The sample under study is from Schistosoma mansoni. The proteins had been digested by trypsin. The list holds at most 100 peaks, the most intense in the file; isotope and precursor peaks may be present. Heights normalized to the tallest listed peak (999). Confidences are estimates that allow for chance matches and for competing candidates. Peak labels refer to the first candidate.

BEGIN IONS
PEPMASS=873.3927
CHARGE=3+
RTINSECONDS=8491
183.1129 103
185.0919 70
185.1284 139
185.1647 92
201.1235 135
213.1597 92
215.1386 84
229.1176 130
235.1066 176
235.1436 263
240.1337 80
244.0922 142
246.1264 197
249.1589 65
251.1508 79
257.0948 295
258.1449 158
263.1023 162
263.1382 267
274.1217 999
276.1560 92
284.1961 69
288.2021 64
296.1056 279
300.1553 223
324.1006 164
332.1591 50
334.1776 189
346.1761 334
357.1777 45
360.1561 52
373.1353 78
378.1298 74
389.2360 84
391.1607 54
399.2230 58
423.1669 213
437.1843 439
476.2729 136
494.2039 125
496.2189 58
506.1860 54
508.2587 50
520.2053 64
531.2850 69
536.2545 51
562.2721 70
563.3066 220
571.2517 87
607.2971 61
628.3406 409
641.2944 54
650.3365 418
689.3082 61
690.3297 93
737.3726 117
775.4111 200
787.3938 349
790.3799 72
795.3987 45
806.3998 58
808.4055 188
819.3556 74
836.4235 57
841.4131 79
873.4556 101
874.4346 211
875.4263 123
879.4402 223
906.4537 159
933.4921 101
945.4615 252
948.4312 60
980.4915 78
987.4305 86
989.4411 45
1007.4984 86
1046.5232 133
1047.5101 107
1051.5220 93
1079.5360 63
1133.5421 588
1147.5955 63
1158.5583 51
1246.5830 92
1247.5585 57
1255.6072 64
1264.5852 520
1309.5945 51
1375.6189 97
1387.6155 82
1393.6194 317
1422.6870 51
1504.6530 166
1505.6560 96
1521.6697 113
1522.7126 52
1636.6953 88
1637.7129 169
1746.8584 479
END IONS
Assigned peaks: 274.1217: b2 | 1133.5421: y11 | 1264.5852: y12 | 437.1843: b3 | 650.3365: y6 | 787.3938: y7 | 1393.6194: y13 | 945.4615: y9 | 300.1553: internal ALD | 563.3066: y5 | 423.1669: internal C(+57.02)YV | 246.1264: a2 | 334.1776: internal YVA | 1504.6530: y14-NH3 | 258.1449: y2-H2O | 476.2729: y4 | 1046.5232: y10 | 494.2039: internal C(+57.02)YVA | 1521.6697: y14 | 1375.6189: y13-H2O | 1505.6560: y14-NH3 13C | 1246.5830: y12-H2O | 276.1560: y2 | 1636.6953: y15 | 389.2360: y3 | 373.1353: internal DQE | 378.1298: internal DFD | 284.1961: internal VAL | 520.2053: internal FDQE | 607.2971: b5 | 399.2230: internal VALD | 1247.5585: y12-NH3 | 391.1607: internal FDQ | 506.1860: internal DFDQ | 1309.5945: precursor++ | 536.2545: b4 | 508.2587: a4
Candidate: LC(+57.02)YVALDFDQEMSTASHSSSLEK
ID confidence: 99%
Modifications: carbamidomethylation on C2
Theoretical neutral mass: 2617.1676 Da
Precursor error: -4.3 ppm
Backbone bonds with an ion: 17 of 22
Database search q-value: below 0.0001
Measured neutral mass: 2617.156 Da
Stretches of unproven order: L1-C2, L6-F8, A15-S16, E22-K23